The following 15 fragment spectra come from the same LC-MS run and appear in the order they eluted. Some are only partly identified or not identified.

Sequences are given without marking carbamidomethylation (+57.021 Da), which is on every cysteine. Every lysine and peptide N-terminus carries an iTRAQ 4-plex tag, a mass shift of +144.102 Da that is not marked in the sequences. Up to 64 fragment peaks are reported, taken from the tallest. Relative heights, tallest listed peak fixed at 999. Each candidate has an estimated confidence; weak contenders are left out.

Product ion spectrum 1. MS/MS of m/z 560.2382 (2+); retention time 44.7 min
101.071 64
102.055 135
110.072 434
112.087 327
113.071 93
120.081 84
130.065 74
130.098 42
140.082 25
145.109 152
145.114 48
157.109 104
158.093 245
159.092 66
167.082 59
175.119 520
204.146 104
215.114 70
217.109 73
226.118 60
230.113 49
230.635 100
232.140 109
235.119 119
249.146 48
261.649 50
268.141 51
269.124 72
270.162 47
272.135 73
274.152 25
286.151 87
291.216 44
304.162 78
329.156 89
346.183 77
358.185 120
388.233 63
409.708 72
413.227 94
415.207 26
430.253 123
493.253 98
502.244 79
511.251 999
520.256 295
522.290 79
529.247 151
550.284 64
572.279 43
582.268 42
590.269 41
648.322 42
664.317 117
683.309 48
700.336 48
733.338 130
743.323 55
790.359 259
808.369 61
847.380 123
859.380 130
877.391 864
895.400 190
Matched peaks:
y1 175.12
y4 346.18
y5 493.25
y7 664.32
b1 232.14
y1-H2O 157.11
y1-NH3 158.09
y2-NH3 215.11
y3-NH3 272.14
y4-NH3 329.16
y6-NH3 590.27
b3-H3PO4 358.19
b4-H3PO4 415.21
b5-H3PO4 529.25
b7-H3PO4 733.34
b8-H3PO4 790.36
b9-H3PO4 847.38
a1 204.15
p-H3PO4^2+ 511.25
imm. R-NH3 112.09
imm. F 120.08
intact tag 145.11
Proposed peptides:
* SGS(+79.97)GNFGGGR: 80%
* S(+79.97)GSGNFGGGR: 20%
Same sequence; the site is what is uncertain.

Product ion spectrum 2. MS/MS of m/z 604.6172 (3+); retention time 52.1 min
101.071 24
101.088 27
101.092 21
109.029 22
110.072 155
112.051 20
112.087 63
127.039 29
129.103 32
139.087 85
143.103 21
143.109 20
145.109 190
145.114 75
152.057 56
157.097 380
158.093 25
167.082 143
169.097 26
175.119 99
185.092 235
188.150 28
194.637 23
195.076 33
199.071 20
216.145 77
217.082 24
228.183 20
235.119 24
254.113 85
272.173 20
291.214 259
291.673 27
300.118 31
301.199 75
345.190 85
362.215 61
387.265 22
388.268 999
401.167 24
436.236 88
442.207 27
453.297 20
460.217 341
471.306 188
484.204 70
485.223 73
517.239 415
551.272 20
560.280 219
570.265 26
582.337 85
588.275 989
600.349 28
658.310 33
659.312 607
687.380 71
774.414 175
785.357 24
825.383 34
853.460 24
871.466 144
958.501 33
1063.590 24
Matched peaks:
y1 291.21
y2 388.27
y2^2+ 194.64
y5 785.36
y7^2+ 485.22
b1 216.15
b2 345.19
b3 460.22
b4 517.24
b5 588.28
b6 659.31
y3-H3PO4 471.31
y3-H2O 551.27
y4-H3PO4 600.35
y5-H3PO4 687.38
y6-H3PO4 774.41
y7-H3PO4 871.47
y7-H3PO4^2+ 436.24
y8-H3PO4 958.50
b3-H2O 442.21
b5-H2O 570.27
b8-H2O 825.38
a1 188.15
a5 560.28
int(PS-CO) 157.10
int(PS-H2O) 167.08
int(AP) 169.10
int(PS) 185.09
int(SE-H2O) 199.07
int(SE) 217.08
int(PSSE) 401.17
intact tag 145.11
Proposed peptides:
* AEDGAAPSPSSET(+79.97)PK: 98%
Share of listed intensity explained: 81%
Source protein: Myristoylated alanine-rich C-kinase substrate (Marcks, P26645)
Location: 131-145

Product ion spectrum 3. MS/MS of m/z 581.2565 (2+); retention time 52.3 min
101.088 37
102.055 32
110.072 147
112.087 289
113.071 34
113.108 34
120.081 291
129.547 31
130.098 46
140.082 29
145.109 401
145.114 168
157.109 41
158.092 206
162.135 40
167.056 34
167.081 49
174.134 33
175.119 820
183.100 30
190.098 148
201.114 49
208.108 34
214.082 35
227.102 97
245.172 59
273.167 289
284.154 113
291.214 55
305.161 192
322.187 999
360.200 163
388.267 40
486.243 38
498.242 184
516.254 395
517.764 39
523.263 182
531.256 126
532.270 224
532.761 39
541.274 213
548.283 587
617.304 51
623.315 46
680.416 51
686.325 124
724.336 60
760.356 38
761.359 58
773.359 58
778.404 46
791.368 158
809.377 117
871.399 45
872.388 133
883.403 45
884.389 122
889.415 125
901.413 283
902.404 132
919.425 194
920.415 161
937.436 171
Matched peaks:
y1 175.12
y2 322.19
y4 548.28
b1 273.17
b2 360.20
y1-H2O 157.11
y1-NH3 158.09
y2-NH3 305.16
y4-NH3 531.26
y5-H3PO4 617.30
y7-H3PO4 791.37
b4-H3PO4 516.25
b7-H3PO4 889.42
a1 245.17
p-H3PO4^2+ 532.27
int(PE) 227.10
imm. E 102.06
imm. R-NH3 112.09
imm. F 120.08
intact tag 145.11
Proposed peptides:
* QSSS(+79.97)PEFR: 95%
Share of listed intensity explained: 60%
Source protein: E3 ubiquitin-protein ligase Topors (Topors, Q80Z37)
Location: 733-740

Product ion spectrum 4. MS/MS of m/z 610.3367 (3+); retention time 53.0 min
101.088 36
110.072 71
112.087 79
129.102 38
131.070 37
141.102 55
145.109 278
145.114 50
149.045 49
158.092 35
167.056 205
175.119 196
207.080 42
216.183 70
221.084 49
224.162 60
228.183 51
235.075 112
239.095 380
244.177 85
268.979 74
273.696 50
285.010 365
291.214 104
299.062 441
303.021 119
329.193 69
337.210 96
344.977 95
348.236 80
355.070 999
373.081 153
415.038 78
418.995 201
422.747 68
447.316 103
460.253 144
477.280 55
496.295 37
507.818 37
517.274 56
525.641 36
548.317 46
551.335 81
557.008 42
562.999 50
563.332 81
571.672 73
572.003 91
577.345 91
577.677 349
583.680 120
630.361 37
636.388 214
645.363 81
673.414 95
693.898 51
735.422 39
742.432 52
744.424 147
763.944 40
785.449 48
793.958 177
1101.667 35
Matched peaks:
y1 175.12
y2 447.32
y2^2+ 224.16
y4 673.41
y4^2+ 337.21
b1 244.18
b3 460.25
b4 517.27
b5 630.36
y1-NH3 158.09
y5-H3PO4 742.43
y6-H3PO4^2+ 507.82
y7-H3PO4 1101.67
y7-H3PO4^2+ 551.34
y9-H3PO4^2+ 636.39
y10-H3PO4^2+ 693.90
y11-H3PO4^2+ 744.42
a1 216.18
p-H3PO4^3+ 577.68
imm. R-NH3 112.09
intact tag 145.11
Proposed peptides:
* VTDGISKS(+79.97)PEKR: 99%
Share of listed intensity explained: 31%
Source protein: Microtubule-associated protein 2 (Map2, P20357)
Location: 1532-1543

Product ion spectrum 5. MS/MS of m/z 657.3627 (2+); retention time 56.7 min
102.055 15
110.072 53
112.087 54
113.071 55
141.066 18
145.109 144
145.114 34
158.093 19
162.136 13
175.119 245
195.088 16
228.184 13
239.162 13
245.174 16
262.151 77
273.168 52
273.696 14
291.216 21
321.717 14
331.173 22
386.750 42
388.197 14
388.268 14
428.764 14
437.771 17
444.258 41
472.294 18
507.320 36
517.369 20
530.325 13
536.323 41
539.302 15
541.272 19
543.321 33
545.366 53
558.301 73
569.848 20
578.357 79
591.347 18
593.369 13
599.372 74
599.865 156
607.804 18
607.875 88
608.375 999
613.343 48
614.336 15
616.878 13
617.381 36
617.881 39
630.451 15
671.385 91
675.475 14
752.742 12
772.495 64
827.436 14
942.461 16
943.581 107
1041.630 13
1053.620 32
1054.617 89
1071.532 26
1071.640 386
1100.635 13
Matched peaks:
y1 175.12
y2 262.15
b1 273.17
b2 545.37
b4 772.50
b4^2+ 386.75
y1-NH3 158.09
y3-H3PO4 331.17
y4-H3PO4 444.26
y5-H3PO4 558.30
y6-H3PO4 671.39
y7-H3PO4 943.58
y7-H3PO4^2+ 472.29
b7-H3PO4 1041.63
a1 245.17
a2 517.37
a3 630.45
p-H3PO4^2+ 608.38
imm. R-NH3 112.09
intact tag 145.11
Proposed peptides:
* QKLNLS(+79.97)SR: 95%
* QKLNLSS(+79.97)R: 5%
Same sequence; the site is what is uncertain.
Share of listed intensity explained: 56%
Source protein: Myosin-10 (Myh10, Q61879)
Location: 1330-1337

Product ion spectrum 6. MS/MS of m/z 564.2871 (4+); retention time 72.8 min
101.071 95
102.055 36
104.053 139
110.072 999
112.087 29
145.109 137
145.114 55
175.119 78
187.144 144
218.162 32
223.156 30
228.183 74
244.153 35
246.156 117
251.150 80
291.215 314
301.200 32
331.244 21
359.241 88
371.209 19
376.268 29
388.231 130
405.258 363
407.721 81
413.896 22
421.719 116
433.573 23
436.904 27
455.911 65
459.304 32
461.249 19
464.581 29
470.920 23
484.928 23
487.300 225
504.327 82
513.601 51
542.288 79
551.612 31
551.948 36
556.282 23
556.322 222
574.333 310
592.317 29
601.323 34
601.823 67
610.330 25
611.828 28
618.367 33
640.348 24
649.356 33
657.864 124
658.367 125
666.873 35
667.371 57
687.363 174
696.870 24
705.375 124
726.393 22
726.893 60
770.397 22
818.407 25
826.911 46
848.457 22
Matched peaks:
y1 291.22
y2 405.26
y3 504.33
y4 618.37
y6 848.46
b1 246.16
b2 359.24
b3 487.30
b4 574.33
b5 705.38
b6^2+ 421.72
b8^2+ 542.29
b9^3+ 413.90
y2-NH3 388.23
y3-NH3^2+ 244.15
y9-H3PO4^2+ 601.32
y10-H3PO4^2+ 657.86
y11-H3PO4^2+ 726.39
b4-H2O 556.32
b5-H2O 687.36
b9-NH3^2+ 611.83
b13-H3PO4^2+ 826.91
a1 218.16
a2 331.24
a3 459.30
int(HL-CO) 223.16
int(HL) 251.15
imm. Q 101.07
imm. E 102.06
imm. M 104.05
imm. H 110.07
imm. R-NH3 112.09
intact tag 145.11
y10-H3PO4^2+ 13C 658.37
Proposed peptides:
* TIQSMHLQRS(+79.97)TENVNK: 85%
* TIQSMHLQRST(+79.97)ENVNK: 10%
Same sequence; the site is what is uncertain.
Share of listed intensity explained: 78%
Source protein: Rho GTPase-activating protein 12 (Arhgap12, Q8C0D4)
Location: 92-107

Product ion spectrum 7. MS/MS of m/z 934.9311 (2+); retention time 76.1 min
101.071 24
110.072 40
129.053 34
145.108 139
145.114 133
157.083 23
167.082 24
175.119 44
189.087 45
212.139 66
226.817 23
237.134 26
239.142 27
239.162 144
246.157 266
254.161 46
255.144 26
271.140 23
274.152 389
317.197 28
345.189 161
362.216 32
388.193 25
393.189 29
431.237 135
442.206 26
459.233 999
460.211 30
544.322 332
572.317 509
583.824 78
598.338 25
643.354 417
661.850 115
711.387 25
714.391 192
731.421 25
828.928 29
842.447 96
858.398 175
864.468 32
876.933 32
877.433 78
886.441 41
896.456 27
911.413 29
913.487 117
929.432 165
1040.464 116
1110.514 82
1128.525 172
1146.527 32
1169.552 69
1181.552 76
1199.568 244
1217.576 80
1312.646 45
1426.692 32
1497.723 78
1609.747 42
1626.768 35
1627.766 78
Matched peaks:
b1 274.15
b2 345.19
b3 459.23
b4 572.32
b5 643.35
b6 714.39
b7 842.45
b8 913.49
b10^2+ 583.82
y8-H3PO4 858.40
y9-H3PO4 929.43
y11-H3PO4 1128.53
y12-H3PO4 1199.57
y13-H3PO4 1312.65
y14-H3PO4 1426.69
y15-H3PO4 1497.72
b3-NH3 442.21
b8-NH3 896.46
b12-H3PO4^2+ 661.85
b13-H3PO4^2+ 711.39
a1 246.16
a2 317.20
a3 431.24
a4 544.32
int(PR) 254.16
int(AAQ) 271.14
imm. Q 101.07
intact tag 145.11
Proposed peptides:
* EANLAAQAPRSS(+79.97)VSED: 50%
* EANLAAQAPRS(+79.97)SVSED: 45%
Same sequence; the site is what is uncertain.
Source protein: Necdin (Ndn, P25233)
Location: 310-325

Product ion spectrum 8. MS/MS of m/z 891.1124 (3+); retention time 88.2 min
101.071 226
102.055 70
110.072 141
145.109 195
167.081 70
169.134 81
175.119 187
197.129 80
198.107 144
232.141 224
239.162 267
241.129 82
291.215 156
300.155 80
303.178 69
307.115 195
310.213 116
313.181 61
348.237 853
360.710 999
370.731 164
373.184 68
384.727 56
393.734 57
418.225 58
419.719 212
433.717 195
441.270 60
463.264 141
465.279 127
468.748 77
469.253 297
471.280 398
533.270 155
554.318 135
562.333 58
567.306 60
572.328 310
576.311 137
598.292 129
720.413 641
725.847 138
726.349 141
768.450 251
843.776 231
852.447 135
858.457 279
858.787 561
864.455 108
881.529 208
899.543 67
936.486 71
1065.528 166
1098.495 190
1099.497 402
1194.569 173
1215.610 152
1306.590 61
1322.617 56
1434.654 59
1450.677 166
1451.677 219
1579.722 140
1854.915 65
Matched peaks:
y1 291.22
y2 348.24
y3 463.26
y5 720.41
y5^2+ 360.71
y6^2+ 418.23
y7 936.49
y7^2+ 468.75
y8 1065.53
y8^2+ 533.27
y9 1194.57
y10 1322.62
y12 1450.68
y12^2+ 725.85
y13 1579.72
b6^2+ 433.72
b3-H2O 471.28
b4-H3PO4 572.33
b6-H3PO4 768.45
b6-H3PO4^2+ 384.73
b7-H3PO4 881.53
b7-H3PO4^2+ 441.27
b9-H3PO4^2+ 562.33
p-H3PO4^3+ 858.46
int(PV-CO) 169.13
int(PV) 197.13
int(LEG) 300.16
int(PVI) 310.21
int(DTR) 373.18
imm. Q 101.07
imm. E 102.06
intact tag 145.11
y12^2+ 13C 726.35
p-H3PO4^3+ 13C 858.79
y12 13C 1451.68
Proposed peptides:
* RTST(+79.97)PVILEGAQEETDTRDGK: 50%
* RTS(+79.97)TPVILEGAQEETDTRDGK: 40%
* RT(+79.97)STPVILEGAQEETDTRDGK: 5%
Same sequence; the site is what is uncertain.
Source protein: Biorientation of chromosomes in cell division protein 1-like 1 (Bod1l, E9Q6J5)
Location: 654-674

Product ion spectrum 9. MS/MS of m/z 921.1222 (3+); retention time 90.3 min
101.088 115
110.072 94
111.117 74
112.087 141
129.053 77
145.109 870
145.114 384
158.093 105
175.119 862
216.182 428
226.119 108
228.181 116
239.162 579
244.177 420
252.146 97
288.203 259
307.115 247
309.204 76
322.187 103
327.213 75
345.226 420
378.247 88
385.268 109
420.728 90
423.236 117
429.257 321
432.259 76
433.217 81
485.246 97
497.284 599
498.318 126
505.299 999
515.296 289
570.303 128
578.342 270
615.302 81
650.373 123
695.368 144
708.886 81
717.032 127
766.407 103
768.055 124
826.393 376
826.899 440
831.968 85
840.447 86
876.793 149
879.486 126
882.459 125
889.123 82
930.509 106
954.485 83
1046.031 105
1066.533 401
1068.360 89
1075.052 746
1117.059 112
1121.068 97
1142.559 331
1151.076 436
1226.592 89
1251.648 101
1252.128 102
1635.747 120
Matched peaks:
y1 175.12
y2 322.19
y3 423.24
y4 570.30
y6 840.45
y6^2+ 420.73
y7^2+ 485.25
y9 1226.59
y13^2+ 826.39
y16^2+ 1075.05
b1 244.18
b2 345.23
b3 432.26
y1-NH3 158.09
y16-NH3^2+ 1066.53
b2-H2O 327.21
b4-H3PO4 515.30
b17-H3PO4^2+ 1121.07
a1 216.18
int(PQK) 498.32
imm. R-NH3 112.09
intact tag 145.11
y13^2+ 13C 826.90
Proposed peptides:
* VTST(+79.97)PQKPQAEQEENRFTFR: 98%
Share of listed intensity explained: 46%
Source protein: Anaphase-promoting complex subunit 1 (Anapc1, P53995)
Location: 899-918

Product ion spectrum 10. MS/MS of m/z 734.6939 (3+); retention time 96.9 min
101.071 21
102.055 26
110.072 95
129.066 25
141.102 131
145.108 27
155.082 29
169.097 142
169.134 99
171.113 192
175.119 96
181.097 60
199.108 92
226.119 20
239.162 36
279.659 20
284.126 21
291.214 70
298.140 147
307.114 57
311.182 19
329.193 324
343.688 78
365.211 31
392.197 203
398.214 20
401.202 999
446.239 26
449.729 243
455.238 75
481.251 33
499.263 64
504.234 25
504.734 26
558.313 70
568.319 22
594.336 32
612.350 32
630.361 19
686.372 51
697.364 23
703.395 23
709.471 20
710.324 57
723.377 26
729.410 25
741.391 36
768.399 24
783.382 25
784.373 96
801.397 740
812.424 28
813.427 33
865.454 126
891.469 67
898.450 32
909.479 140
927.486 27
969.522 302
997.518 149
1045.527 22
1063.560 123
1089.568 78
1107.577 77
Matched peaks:
y1 175.12
y3 329.19
y6 710.32
y9^2+ 504.23
b4 558.31
b4^2+ 279.66
b5 686.37
b5^2+ 343.69
b6 801.40
b6^2+ 401.20
b7 898.45
b7^2+ 449.73
b8 997.52
b8^2+ 499.26
y3-H2O 311.18
y4-H3PO4 398.21
y6-H3PO4 612.35
y7-H3PO4 741.39
y8-H3PO4 812.42
y9-H3PO4 909.48
y11-H3PO4 1107.58
b6-H2O 783.38
b6-NH3 784.37
b6-H2O^2+ 392.20
a8 969.52
int(AG) 129.07
int(PA-CO) 141.10
int(PG) 155.08
int(PA) 169.10
int(PT-CO) 171.11
int(PT-H2O) 181.10
int(PT) 199.11
int(PAE) 298.14
imm. Q 101.07
imm. E 102.06
intact tag 145.11
y9^2+ 13C 504.73
Proposed peptides:
* RAGEQDPVPTPAELTS(+79.97)PGR: 98%
Share of listed intensity explained: 79%
Source protein: Sorbin and SH3 domain-containing protein 1 (Sorbs1, Q62417)
Location: 170-188

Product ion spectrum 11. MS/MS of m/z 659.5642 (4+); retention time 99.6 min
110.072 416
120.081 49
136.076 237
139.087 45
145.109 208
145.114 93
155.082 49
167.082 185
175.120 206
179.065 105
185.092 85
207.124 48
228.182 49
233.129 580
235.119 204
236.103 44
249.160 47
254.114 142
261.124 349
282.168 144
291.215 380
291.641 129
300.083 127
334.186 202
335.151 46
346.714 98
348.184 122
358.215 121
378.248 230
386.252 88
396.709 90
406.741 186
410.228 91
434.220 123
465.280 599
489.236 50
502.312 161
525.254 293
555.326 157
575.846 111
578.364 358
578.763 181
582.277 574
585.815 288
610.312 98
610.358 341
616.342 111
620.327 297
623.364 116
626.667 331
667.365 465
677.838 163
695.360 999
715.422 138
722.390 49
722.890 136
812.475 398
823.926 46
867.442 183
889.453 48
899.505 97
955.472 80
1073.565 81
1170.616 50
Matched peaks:
y1 291.22
y2 378.25
y3 465.28
y4 578.36
y5 715.42
y5^2+ 358.22
y6 812.48
y6^2+ 406.74
y7 899.51
y9 1073.57
y10 1170.62
y10^2+ 585.82
b1 282.17
b2 410.23
b3 525.25
b4 582.28
b4^2+ 291.64
b5 695.36
b5^2+ 348.18
b6^2+ 396.71
b7 955.47
y11-H3PO4^2+ 620.33
y12-H3PO4^2+ 677.84
a5 667.37
int(PS-H2O) 167.08
int(PS) 185.09
int(PH-CO) 207.12
int(PY-CO) 233.13
int(PH) 235.12
int(PY) 261.12
int(PYID) 489.24
imm. H 110.07
imm. Y 136.08
intact tag 145.11
Proposed peptides:
* HQDGLPYIDDS(+79.97)PSSSPHLSSK: 99%
Share of listed intensity explained: 71%
Source protein: Breakpoint cluster region protein (Bcr, Q6PAJ1)
Location: 451-471

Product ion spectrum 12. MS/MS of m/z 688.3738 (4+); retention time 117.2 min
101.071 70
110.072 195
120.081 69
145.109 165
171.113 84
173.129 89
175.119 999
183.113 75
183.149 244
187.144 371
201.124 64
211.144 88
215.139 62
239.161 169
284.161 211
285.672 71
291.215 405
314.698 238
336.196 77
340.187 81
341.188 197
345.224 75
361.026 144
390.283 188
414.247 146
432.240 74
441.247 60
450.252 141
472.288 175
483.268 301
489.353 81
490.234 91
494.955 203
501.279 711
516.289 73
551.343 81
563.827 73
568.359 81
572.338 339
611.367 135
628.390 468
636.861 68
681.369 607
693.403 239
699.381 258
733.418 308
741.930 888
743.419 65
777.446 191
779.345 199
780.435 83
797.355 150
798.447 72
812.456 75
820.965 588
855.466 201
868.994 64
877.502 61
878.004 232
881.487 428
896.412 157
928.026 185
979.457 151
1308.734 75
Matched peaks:
y1 175.12
y5 628.39
y5^2+ 314.70
y6 743.42
y9^2+ 572.34
y10^2+ 636.86
y11^2+ 693.40
y12^2+ 741.93
y12^3+ 494.96
y13^2+ 777.45
y14^2+ 820.97
y15^2+ 877.50
y16^2+ 928.03
b2 345.22
b6 797.36
y5-NH3 611.37
y9-NH3^2+ 563.83
y12-NH3^2+ 733.42
y14-NH3^2+ 812.46
y15-NH3^2+ 868.99
b3-H3PO4 414.25
b4-H3PO4 501.28
b6-H3PO4 699.38
b6-H2O 779.35
b7-H3PO4 798.45
b8-H2O 979.46
int(TV-CO) 173.13
int(TV-H2O) 183.11
int(PL-CO) 183.15
int(TL-CO) 187.14
int(TV) 201.12
int(PL) 211.14
int(TL) 215.14
int(PLE) 340.19
int(GAKD) 516.29
intact tag 145.11
Proposed peptides:
* SLS(+79.97)SPTVTLSAPLEGAKDSPIRR: 55%
* SLSS(+79.97)PTVTLSAPLEGAKDSPIRR: 40%
Same sequence; the site is what is uncertain.
Source protein: E3 ubiquitin-protein ligase NEDD4-like (Nedd4l, Q8CFI0)
Location: 475-497

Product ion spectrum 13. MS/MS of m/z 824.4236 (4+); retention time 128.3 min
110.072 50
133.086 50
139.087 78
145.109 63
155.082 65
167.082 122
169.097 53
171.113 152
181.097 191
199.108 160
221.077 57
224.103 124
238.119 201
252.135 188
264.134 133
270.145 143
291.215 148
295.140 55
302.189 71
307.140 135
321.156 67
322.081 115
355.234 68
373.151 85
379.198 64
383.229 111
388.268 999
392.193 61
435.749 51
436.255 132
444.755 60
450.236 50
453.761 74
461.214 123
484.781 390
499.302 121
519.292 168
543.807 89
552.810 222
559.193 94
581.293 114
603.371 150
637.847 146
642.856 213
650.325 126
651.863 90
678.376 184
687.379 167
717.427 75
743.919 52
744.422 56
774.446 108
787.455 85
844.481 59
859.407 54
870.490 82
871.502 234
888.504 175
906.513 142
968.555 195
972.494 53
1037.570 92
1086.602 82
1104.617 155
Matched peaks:
y1 291.22
y2 388.27
y5 717.43
y6 774.45
y7 871.50
y7^2+ 436.26
y8 968.56
y8^2+ 484.78
b3 603.37
b3^2+ 302.19
b6 906.51
b6^2+ 453.76
b8 1104.62
b8^2+ 552.81
b10^2+ 651.86
b11^2+ 687.38
b12^2+ 743.92
y3-H2O 499.30
y9-H3PO4 1037.57
y9-H3PO4^2+ 519.29
b5-H2O 787.46
b6-H2O 888.50
b6-H2O^2+ 444.76
b8-H2O 1086.60
b8-H2O^2+ 543.81
b10-H2O^2+ 642.86
b11-H2O^2+ 678.38
int(PG) 155.08
int(AP) 169.10
int(TP-CO) 171.11
int(TP-H2O) 181.10
int(TP) 199.11
int(PPG) 252.14
int(PTA) 270.15
int(PGS(+79.97)) 322.08
int(PTAI) 383.23
int(PPGSLE) 581.29
intact tag 145.11
b12^2+ 13C 744.42
Proposed peptides:
* KADTTTPTPTAILAPGS(+79.97)PAS(+79.97)PPGSLEPK: 90%
Share of listed intensity explained: 74%
Source protein: Bromodomain-containing protein 2 (Brd2, Q7JJ13)
Location: 281-308

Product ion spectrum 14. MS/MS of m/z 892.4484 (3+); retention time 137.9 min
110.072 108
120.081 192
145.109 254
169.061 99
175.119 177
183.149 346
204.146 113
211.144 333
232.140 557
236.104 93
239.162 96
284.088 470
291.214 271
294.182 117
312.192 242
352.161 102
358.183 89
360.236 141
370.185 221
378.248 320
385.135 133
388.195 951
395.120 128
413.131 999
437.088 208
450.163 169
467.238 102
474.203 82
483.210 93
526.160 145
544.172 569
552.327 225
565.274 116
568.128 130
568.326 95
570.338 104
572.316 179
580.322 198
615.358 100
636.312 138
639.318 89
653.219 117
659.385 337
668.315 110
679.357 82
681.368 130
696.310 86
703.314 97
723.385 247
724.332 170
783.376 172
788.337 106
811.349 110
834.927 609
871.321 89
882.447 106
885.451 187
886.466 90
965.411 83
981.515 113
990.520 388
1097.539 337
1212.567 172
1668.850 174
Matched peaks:
y1 175.12
y5 565.27
y6 636.31
y7 783.38
y8 882.45
y11 1097.54
y12 1212.57
y15 1668.85
y15^2+ 834.93
y16^2+ 885.45
y18^2+ 990.52
b1 232.14
b5 696.31
y18-H2O^2+ 981.52
b3-H3PO4 388.20
b11-H2O^2+ 723.39
a1 204.15
a5 668.32
int(PLT-H2O) 294.18
int(PLT) 312.19
int(PSKD) 572.32
imm. F 120.08
intact tag 145.11
Proposed peptides:
* SSS(+79.97)PIPLTPSKDGSAVFAGFEGR: 75%
* SS(+79.97)SPIPLTPSKDGSAVFAGFEGR: 15%
Same sequence; the site is what is uncertain.
Source protein: MSL complex subunit 3 (Msl3, Q9WVG9)
Location: 402-424

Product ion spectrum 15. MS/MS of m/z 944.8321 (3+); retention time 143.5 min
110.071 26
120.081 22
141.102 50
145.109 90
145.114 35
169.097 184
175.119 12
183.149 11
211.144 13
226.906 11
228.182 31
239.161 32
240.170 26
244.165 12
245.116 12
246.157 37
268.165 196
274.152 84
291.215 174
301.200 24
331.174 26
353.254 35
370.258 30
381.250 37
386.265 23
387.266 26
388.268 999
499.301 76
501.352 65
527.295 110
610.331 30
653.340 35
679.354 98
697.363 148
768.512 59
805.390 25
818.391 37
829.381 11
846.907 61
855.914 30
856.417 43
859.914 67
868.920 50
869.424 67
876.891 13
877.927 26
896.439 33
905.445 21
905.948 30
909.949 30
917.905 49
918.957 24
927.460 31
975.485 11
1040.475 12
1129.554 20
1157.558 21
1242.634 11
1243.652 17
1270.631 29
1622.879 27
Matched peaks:
y1 291.22
y2 388.27
y3 501.35
y6 768.51
b1 274.15
b2 331.17
b4 527.30
y2-H2O 370.26
b5-H2O 610.33
b6-H3PO4 697.36
b15-H3PO4^2+ 877.93
b15-H2O^2+ 917.91
b16-H3PO4^2+ 927.46
b20-H2O^2+ 1157.56
a1 246.16
a4 499.30
int(PA-CO) 141.10
int(PA) 169.10
int(IP-CO) 183.15
int(IP) 211.14
int(PAV) 268.17
int(VIPA) 381.25
imm. F 120.08
intact tag 145.11
Proposed peptides:
* EGPVTS(+79.97)PPFRDSEQTVIPAVIPK: 55%
* EGPVTSPPFRDSEQT(+79.97)VIPAVIPK: 15%
* EGPVTSPPFRDS(+79.97)EQTVIPAVIPK: 10%
* EGPVT(+79.97)SPPFRDSEQTVIPAVIPK: 10%
Same sequence; the site is what is uncertain.
Source protein: Serine/threonine-protein kinase WNK1 (Wnk1, P83741)
Location: 1968-1990

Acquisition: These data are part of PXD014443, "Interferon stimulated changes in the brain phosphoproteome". Organism(s): Mus musculus. The study asks how type I interferon (IFN-α) changes protein phosphorylation in the brain. Primary mouse microglia and astrocytes were treated with IFN-α for 0, 5, 15 and 30 min, and cerebella of transgenic GIFN39 mice with brain-targeted IFN-α production were compared with wild-type mice. Conditions were multiplexed with isobaric labels, and peptides were split into phospho-enriched and non-phosphorylated populations with HILIC fractionation. Urea/thiourea lysis, reduction/alkylation, trypsin digestion, 4-plex iTRAQ labelling, phosphopeptide enrichment into single, multi and non-phosphorylated pools, offline HILIC fractionation (10 fractions), DDA on Q Exactive Plus. Recorded for this sample: material: primary astrocytes; extract: singly phosphorylated peptides; fraction: 2. Protein cleavage by trypsin.